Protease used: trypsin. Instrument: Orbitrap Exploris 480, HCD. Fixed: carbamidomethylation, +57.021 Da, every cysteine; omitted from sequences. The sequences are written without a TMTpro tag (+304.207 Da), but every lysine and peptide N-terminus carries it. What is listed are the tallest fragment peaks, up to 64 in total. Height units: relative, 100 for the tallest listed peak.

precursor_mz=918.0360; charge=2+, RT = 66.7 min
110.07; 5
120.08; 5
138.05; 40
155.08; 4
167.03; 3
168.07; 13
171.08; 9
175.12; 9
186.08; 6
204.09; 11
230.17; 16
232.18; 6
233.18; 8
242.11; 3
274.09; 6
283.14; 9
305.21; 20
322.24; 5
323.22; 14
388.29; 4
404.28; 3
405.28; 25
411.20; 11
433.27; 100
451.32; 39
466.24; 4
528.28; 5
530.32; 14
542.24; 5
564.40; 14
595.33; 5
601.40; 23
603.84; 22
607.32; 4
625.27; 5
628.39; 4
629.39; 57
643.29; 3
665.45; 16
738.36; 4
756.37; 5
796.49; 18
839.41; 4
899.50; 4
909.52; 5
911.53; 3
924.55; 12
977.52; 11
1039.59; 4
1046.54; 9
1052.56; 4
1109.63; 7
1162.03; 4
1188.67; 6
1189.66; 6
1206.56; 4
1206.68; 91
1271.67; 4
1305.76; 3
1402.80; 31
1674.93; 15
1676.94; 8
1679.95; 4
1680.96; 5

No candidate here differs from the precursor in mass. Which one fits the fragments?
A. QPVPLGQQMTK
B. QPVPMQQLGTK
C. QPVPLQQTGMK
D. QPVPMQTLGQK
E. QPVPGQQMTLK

Answer: E
b and y ions matched in the spectrum: 9 for A, 9 for B, 9 for C, 9 for D and 15 for E.

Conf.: 99%
Ions assigned: y1 +K (451.32) | y2 +L (564.40) | y3 +T (665.45) | y4 +M (796.49) | y5 +Q (924.55) | y7 +GQ (1109.63) | y8 +P (1206.68) | y8²⁺ (603.84) | y10 +PV (1402.80) | b1 +Q (433.27) | b2 +P (530.32) | b3 +V (629.39) | b6 +PGQ (911.53) | b7 +Q (1039.59) | b9 +MT (1271.67) | y8-H2O (1188.67) | y8-NH3 (1189.66) | y8-NH3²⁺ (595.33) | a1 (405.28) | a3 (601.40) | p-NH3²⁺ (909.52) | internal PG (155.08) | internal PGQ (283.14) | internal PGQQ (411.20) | internal PGQQM (542.24) | internal PVPGQQ (607.32) | internal PGQQMT (643.29) | tag ion (305.21)